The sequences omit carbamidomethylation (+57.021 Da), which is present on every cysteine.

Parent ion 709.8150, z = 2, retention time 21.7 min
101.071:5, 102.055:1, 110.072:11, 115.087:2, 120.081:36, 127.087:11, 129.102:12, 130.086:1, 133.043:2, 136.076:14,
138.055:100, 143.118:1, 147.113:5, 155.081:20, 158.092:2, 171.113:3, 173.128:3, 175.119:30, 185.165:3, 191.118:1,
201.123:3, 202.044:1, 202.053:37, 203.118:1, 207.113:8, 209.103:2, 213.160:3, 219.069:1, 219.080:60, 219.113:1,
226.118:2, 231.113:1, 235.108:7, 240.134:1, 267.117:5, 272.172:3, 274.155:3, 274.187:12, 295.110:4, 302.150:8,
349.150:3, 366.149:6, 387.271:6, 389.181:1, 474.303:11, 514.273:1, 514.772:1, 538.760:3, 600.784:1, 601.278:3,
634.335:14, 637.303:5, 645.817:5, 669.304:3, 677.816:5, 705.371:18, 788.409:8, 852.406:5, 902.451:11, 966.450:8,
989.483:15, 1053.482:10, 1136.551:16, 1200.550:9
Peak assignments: y1 +R (175.119), y2 +V (274.187), y3 +L (387.271), y4 +S (474.303), y5 +C (634.335), y6 +A (705.371), y7 +M[+15.9949] (852.406), y8 +N (966.450), y9 +S (1053.482), y10 +F (1200.550), y10^2+ (600.784), b2 +AM[+15.9949] (219.080), b3 +F (366.149), y1-NH3 (158.092), y7-CH4SO (788.409), y8-CH4SO (902.451), y9-CH4SO (989.483), y10-CH4SO (1136.551), b2-CH4SO (155.081), b3-CH4SO (302.150), b4-CH4SO (389.181), precursor-CH4SO^2+ (677.816), internal FSN (349.150), imm F (120.081), imm C(cam) (133.043)
Match: AM[+15.9949]FSNM[+15.9949]ACSLVR, probability 0.99
Modifications: oxidation on M2 and oxidation on M6; Elemental formula: C57H95N17O19S3; Intensity explained: 53%; Backbone bonds with an ion: 10 of 11; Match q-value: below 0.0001; Measured neutral mass: 1417.615 Da

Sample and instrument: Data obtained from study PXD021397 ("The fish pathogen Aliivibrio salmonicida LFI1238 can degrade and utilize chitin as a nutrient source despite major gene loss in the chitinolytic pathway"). The origin of the sample is Aliivibrio salmonicida LFI1238. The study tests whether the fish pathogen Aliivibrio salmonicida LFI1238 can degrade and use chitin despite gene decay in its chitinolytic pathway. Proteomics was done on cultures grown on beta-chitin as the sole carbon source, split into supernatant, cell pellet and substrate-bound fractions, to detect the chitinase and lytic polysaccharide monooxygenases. Sample conditions: strain: LFI1238; medium: minimal medium with 1% beta-chitin as sole carbon source; time: mid-exponential phase. The protein sample was treated with trypsin for digestion. Mass spectrometer Q Exactive, fragmentation HCD.